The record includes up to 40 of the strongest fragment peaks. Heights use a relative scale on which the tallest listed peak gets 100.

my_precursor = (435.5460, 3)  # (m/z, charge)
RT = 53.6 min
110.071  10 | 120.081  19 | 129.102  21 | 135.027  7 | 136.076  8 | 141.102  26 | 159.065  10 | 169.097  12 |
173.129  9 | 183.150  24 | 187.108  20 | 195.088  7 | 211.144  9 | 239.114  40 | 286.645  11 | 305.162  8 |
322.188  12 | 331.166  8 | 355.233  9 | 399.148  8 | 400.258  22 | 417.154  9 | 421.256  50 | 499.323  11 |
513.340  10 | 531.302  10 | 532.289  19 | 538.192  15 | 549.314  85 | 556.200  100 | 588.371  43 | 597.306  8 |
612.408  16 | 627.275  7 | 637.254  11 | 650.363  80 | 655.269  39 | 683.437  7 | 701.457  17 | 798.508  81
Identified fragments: y2 +RF (322.188), y3 +V (421.256), y4 +Q (549.314), y5 +T (650.363), b2 +TH (239.114), b5 +SDD (556.200), b6 +V (655.269), y2-NH3 (305.162), y4-H2O (531.302), y4-NH3 (532.289), b5-H2O (538.192), b6-H2O (637.254), a6 (627.275), imm H (110.071), imm F (120.081)
Likeliest peptide: THSDDVTQVRF
ID confidence: 0.99
Molecular formula: C55H85N17O20; Intensity explained: 55%; Backbone bonds with an ion: 6 of 10; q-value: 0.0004; Protein match: WD repeat-containing protein 89 (WDR89, Q96FK6); Position in protein: 168-178; Measured neutral mass: 1303.616 Da

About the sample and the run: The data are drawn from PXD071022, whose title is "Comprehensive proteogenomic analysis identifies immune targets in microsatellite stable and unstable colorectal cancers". The sample was prepared from Homo sapiens. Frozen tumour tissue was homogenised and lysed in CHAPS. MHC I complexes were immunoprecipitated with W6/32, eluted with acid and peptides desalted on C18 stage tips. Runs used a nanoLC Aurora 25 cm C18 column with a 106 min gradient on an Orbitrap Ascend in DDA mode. Experimental condition: material: primary tumor tissue (colon); clinical group: colorectal adenocarcinoma; extract: HLA class I peptides (W6/32 immunoprecipitation). Digestion: none; peptides measured without protease treatment. The instrument was Orbitrap Ascend.